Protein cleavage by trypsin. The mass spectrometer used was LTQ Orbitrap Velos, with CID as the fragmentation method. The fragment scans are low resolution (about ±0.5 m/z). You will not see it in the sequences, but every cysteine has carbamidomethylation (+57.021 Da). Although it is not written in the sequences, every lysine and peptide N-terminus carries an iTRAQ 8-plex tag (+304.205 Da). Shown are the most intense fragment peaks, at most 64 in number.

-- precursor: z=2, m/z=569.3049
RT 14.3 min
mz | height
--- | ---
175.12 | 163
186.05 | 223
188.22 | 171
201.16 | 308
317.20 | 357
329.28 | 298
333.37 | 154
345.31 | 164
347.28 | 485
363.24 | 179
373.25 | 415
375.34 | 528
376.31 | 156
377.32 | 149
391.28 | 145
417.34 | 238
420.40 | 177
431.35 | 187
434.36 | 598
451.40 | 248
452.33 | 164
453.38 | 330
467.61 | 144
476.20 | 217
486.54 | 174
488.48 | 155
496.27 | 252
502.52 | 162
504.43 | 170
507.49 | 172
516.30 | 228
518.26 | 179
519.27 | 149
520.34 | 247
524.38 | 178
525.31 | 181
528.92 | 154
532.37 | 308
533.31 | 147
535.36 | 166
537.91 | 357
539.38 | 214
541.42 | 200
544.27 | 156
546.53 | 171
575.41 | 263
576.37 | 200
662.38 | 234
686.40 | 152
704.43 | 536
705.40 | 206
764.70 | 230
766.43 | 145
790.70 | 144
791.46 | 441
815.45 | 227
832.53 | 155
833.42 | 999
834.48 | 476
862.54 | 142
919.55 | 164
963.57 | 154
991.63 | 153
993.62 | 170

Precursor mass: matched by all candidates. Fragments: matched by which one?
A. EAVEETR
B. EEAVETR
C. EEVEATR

Answer: C, EEVEATR. Matching the b and y ions to the spectrum gives 6 for A, 7 for B and 10 for C.

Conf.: high, 95%
Assignments: 175.12 -> y1; 347.28 -> y3; 476.20 -> y4; 575.41 -> y5; 704.43 -> y6; 434.36 -> b1; 662.38 -> b3; 791.46 -> b4; 862.54 -> b5; 963.57 -> b6; 329.28 -> y3-H2O; 686.40 -> y6-H2O; 535.36 -> a2; 705.40 -> y6 13C